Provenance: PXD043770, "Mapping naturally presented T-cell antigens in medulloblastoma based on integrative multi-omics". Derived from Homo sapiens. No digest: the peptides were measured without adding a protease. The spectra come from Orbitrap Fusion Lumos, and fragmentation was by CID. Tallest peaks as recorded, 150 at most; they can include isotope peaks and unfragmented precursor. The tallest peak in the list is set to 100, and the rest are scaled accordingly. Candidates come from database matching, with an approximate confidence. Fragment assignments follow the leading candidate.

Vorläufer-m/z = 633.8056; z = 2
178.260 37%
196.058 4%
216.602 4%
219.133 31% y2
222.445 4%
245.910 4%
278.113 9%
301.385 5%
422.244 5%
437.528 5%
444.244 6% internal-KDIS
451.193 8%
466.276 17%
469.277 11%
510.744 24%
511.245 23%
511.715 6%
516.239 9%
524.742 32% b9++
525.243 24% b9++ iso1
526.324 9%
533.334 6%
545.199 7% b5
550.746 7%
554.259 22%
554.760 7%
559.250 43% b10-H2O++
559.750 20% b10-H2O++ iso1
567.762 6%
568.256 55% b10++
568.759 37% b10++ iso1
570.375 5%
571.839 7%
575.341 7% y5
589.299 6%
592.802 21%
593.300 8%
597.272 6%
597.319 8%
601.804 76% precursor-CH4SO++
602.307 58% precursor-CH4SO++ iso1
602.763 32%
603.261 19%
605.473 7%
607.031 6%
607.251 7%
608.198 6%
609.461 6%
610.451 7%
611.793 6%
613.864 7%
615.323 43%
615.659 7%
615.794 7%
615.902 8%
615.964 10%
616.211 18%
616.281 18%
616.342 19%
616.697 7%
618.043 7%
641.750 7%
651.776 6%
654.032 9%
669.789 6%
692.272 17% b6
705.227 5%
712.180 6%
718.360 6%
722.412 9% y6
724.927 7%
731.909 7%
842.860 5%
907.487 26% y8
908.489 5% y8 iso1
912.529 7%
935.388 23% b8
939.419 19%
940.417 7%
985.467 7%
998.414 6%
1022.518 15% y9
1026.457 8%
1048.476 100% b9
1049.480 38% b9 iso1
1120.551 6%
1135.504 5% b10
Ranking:
1) M(ox)PDGQFKDISL | 0.99
Mods: oxidation on M1 | Mass error: +0.4 ppm | Intensity explained: 49% | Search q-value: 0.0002 | Organism: Homo sapiens | Order taken from the database: M1-P2, G4-Q5, K7-D8